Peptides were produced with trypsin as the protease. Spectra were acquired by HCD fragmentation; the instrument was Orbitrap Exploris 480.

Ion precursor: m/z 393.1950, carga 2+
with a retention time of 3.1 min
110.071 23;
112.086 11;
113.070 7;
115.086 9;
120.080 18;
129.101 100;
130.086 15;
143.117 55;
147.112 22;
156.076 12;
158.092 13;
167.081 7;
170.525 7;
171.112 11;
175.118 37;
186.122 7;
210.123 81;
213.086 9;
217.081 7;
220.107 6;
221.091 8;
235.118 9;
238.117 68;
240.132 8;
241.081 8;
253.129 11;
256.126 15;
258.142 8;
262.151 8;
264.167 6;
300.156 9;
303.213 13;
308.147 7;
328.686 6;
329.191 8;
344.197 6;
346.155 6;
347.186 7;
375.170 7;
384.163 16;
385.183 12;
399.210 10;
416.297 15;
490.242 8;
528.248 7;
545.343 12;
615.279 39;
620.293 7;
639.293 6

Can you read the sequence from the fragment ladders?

Precursor record: m/z 393.1950 | charge 2+ | neutral mass 784.375 Da.

y series, C-terminal residue first, counted from water plus a proton (19.018):
y1 175.118: +156.100 = R
y2 262.151: +87.033 = S
y3 399.210: +137.059 = H
y4 528.248: +129.038 = E
y5 615.279: +87.031 = S
From the last y ion up to MH+: 170.10 = maybe A + V, or G + L/I; order not shown

b series, read from the N-terminus, beginning at a proton (1.007):
b2 171.112: +170.105 = maybe A + V, or G + L/I; order not shown
b3 258.142: +87.030 = S

Combined: (170.105 Da)SEHSR. These steps give only the mass of each gap.

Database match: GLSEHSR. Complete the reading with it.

GL weighs 170.106, for the gap of 170.105.
The whole peptide comes to 784.383 Da, against 784.375 measured.

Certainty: almost certain, 98%
Peak annotations:
  110.071 immonium H
  112.086 immonium R-NH3
  143.117 a2
  158.092 y1-NH3
  171.112 b2
  175.118 y1
  240.132 b3-H2O
  258.142 b3
  262.151 y2
  308.147 y5++
  399.210 y3
  528.248 y4
  615.279 y5